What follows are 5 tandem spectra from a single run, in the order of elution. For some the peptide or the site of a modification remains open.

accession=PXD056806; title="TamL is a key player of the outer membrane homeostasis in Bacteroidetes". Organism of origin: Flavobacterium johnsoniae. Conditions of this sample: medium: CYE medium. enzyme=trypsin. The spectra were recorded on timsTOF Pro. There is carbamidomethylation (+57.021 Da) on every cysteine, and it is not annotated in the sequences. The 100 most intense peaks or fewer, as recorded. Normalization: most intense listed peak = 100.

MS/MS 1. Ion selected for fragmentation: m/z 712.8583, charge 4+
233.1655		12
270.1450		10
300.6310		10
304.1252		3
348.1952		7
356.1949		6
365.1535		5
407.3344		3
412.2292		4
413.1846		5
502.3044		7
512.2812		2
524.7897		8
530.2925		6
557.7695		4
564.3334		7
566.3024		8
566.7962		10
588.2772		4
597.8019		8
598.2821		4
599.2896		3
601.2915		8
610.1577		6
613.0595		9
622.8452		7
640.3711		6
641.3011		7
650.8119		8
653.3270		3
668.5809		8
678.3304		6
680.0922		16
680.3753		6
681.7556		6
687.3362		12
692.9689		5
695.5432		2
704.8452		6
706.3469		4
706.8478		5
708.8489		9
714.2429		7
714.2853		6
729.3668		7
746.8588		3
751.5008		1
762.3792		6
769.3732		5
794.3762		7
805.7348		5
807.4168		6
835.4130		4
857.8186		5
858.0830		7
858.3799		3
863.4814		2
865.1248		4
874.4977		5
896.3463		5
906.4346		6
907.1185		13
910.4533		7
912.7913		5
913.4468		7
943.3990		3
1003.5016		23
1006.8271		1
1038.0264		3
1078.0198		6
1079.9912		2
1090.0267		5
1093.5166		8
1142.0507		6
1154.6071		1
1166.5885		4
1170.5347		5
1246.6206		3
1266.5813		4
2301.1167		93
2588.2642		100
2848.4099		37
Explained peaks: y3+ +HQK 412.2292, y5+ +HE 678.3304, y7+ +EV 906.4346, y8+ +P 1003.5016, y9++ +K 566.3024, y10++ +I 622.8452, y19+ 2301.1167, y22+ +SSI 2588.2642, b3+ +LFS 348.1952, b11+ 1246.6206, y18-H2O++ 1093.5166, y19-H2O++ 1142.0507, b5-H2O+ 530.2925, b14-NH3++ 794.3762, a2+ 233.1655, precursor+ 2848.4099, int(PKEEN) 598.2821
Top candidate: LFSSIPKEENTEDNIKPEVHEHQK
Reliability: highly likely, 90%

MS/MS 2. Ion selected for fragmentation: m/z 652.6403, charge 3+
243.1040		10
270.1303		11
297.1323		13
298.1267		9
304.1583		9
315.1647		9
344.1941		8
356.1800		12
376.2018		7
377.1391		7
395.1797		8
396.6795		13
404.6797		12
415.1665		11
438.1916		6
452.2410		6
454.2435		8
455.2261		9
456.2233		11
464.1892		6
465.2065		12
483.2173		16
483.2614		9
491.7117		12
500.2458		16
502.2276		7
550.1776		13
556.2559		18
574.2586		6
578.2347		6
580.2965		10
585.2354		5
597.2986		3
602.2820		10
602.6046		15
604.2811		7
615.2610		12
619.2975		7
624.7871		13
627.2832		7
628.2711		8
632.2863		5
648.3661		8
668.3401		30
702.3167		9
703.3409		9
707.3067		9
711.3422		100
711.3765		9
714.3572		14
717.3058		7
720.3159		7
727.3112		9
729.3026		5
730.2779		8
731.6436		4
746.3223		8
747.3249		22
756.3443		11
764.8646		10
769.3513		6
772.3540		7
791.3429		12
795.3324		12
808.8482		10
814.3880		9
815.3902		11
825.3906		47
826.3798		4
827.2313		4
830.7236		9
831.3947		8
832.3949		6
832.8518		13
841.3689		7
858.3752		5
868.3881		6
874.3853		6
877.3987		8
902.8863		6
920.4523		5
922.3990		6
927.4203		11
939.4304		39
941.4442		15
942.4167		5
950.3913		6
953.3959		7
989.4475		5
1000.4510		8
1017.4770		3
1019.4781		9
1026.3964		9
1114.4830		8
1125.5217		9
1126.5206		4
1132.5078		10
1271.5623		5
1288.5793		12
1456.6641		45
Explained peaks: y2+ +ER 304.1583, y5+ +PYF 711.3422, y5++ 356.1800, y6+ +N 825.3906, y7+ +N 939.4304, y8+ +W 1125.5217, y9+ +Y 1288.5793, y11+ +PA 1456.6641, b6+ 500.2458, b7+ +P 597.2986, b8+ +A 668.3401, b9+ +Y 831.3947, b10+ +W 1017.4770, y6-NH3++ 404.6797, y7-NH3+ 922.3990, y9-NH3+ 1271.5623, y11-NH3++ 720.3159, y14-NH3++ 841.3689, b6-NH3+ 483.2173, b9-NH3+ 814.3880, b10-NH3+ 1000.4510, b11-NH3+ 1114.4830, int(YWN) 464.1892, int(YWNN) 578.2347, int(PAYWN) 632.2863, int(PAYWNN) 746.3223, b9+ isotope 832.3949, y8+ isotope 1126.5206
Top candidate: SVANGAPAYWNNPYFER
Reliability: almost certain, 99%

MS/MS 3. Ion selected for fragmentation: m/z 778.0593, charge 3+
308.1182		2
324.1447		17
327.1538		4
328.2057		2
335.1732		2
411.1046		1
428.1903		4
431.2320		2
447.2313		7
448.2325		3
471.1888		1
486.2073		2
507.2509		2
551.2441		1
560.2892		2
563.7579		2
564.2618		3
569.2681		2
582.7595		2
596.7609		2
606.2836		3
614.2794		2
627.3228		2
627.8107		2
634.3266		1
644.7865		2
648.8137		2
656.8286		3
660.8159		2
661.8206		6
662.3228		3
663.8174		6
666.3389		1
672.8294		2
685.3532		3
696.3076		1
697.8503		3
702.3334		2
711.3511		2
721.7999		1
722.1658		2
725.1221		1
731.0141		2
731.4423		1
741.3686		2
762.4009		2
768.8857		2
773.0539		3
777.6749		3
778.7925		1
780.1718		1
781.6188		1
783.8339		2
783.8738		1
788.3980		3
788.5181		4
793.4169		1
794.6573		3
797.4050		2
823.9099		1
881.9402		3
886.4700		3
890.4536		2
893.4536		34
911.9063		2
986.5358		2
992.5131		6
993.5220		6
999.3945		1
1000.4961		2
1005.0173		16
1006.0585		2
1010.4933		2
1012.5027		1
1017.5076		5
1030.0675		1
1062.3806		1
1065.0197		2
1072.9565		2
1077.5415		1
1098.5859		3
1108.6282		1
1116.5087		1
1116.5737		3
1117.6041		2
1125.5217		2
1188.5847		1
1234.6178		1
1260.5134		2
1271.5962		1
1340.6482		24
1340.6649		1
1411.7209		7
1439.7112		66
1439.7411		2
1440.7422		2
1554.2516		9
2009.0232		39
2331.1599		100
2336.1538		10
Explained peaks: y3+ +MGK 335.1732, y9+ 893.4536, y9++ 447.2313, y10+ +V 992.5131, y14++ 697.8503, y19+ 2009.0232, y19++ 1005.0173, b2+ +WH 324.1447, b9++ 563.7579, b10++ +T 614.2794, b11+ +L 1340.6482, b12+ +V 1439.7112, b13++ +P 768.8857, b14++ +G 797.4050, b19++ 1065.0197, y4-NH3+ 431.2320, b11-H2O++ 661.8206, b12-H2O++ 711.3511, b14-H2O++ 788.3980, a12+ 1411.7209, b9++ isotope 564.2618, b11-H2O++ isotope 662.3228, y10+ isotope 993.5220
Top candidate: WHPEKPYGMTLVPGGSFIMGK
Reliability: almost certain, 99%

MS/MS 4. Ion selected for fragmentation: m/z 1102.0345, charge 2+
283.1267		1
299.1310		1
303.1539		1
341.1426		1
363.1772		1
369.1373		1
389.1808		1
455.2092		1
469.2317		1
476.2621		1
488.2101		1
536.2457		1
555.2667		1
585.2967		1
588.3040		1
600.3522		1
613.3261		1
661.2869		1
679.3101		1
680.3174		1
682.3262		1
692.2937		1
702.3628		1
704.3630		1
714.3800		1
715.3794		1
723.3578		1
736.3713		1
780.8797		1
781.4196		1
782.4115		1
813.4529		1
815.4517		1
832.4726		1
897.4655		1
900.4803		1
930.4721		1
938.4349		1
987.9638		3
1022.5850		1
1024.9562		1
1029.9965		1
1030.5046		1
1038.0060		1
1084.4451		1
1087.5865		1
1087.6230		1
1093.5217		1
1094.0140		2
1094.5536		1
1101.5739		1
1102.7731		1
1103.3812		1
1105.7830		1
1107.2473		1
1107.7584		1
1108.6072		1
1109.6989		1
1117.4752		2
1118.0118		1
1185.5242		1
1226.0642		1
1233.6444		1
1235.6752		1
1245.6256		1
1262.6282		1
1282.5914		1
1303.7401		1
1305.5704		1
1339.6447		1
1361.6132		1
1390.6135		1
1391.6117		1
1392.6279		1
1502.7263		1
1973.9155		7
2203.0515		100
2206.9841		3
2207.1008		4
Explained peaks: y5+ 692.2937, y8+ +FFM 1117.4752, y11+ +SSV 1390.6135, y17+ 1973.9155, b7+ 714.3800, b8+ +V 813.4529, b9+ +S 900.4803, b12+ +SVF 1233.6444, precursor-NH3++ 1093.5217, precursor+ 2203.0515, y11+ isotope 1391.6117
Top candidate: TKPNSSVVSSVFFMCLEDR
Reliability: about even, 60%

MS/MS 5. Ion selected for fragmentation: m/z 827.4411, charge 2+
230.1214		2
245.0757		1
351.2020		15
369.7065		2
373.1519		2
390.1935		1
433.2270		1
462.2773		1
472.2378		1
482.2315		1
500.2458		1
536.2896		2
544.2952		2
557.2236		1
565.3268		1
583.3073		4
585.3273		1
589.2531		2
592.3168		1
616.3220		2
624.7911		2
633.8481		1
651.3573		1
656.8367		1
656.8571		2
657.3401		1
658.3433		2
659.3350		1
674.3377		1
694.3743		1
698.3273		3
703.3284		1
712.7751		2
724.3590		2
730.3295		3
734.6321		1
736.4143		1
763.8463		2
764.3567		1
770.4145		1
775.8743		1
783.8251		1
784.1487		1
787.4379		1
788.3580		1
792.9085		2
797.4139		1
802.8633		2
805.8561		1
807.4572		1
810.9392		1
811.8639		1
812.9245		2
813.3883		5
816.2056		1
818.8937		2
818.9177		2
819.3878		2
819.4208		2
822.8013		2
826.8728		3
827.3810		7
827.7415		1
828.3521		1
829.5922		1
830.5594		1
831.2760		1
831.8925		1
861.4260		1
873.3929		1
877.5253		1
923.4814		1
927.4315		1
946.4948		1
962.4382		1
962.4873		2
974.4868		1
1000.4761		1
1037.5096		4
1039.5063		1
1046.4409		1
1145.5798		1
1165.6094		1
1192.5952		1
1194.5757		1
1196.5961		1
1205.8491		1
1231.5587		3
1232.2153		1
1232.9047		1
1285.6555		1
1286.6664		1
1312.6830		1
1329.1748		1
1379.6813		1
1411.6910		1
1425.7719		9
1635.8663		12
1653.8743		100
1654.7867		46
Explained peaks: y3+ +FGK 351.2020, y5+ +TI 565.3268, y6+ +E 694.3743, y7+ +L 807.4572, y9+ +DD 1037.5096, y10+ +K 1165.6094, y10++ 583.3073, y11+ +F 1312.6830, y11++ 656.8367, y12+ +I 1425.7719, b8-NH3++ 472.2378, b11-H2O+ 1285.6555, precursor-NH3++ 818.9177, precursor+ 1653.8743, y11++ isotope 657.3401, precursor-NH3++ isotope 819.4208, b11-H2O+ isotope 1286.6664
Top candidate: EVIFKDDLETIFGK
Reliability: highly likely, 90%